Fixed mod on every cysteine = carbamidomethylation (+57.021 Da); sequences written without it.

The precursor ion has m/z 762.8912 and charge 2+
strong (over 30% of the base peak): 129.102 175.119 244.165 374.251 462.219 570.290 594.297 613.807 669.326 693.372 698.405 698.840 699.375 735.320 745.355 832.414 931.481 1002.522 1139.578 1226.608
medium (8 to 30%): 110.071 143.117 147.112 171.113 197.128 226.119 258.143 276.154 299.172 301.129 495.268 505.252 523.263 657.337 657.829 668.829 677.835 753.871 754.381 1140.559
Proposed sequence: AVQSHAVAEEEARK - 99%
Mods: none
Molecular formula: C63H105N21O23
Monoisotopic mass: 1523.7692 Da
Explained intensity: 64%
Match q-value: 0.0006
Protein: MICOS complex subunit Mic60 (Immt, Q8CAQ8)
Position in protein: 551-564
Taxon: Mus musculus
Order taken from the database: A1-V2, A8-E11, A12-R13
Identified fragments:
- y(9)+, 1002.522
- y(7)+, 832.414
- y(8)+, 931.481
- b(6)+, 594.297
- y(10)+, 1139.578
- y(11)+, 1226.608
- y(1)-H2O+, 129.102
- y(10)++, 570.290
- y(12)-NH3++, 669.326
- y(11)++, 613.807
- b(7)+, 693.372
- y(3)+, 374.251
- p-NH3++, 754.381
- immonium H, 110.071
- y(12)-H2O++, 668.829
- y(1)+, 147.112
- y(12)++, 677.835
- a(5)+, 495.268
- a(2)+, 143.117
- b(5)+, 523.263
- b(5)-H2O+, 505.252
- b(3)+, 299.172
- b(2)+, 171.113

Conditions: The sample originates from Mus musculus. The digestion used trypsin. Fragmentation by HCD; spectra measured on Q Exactive Plus.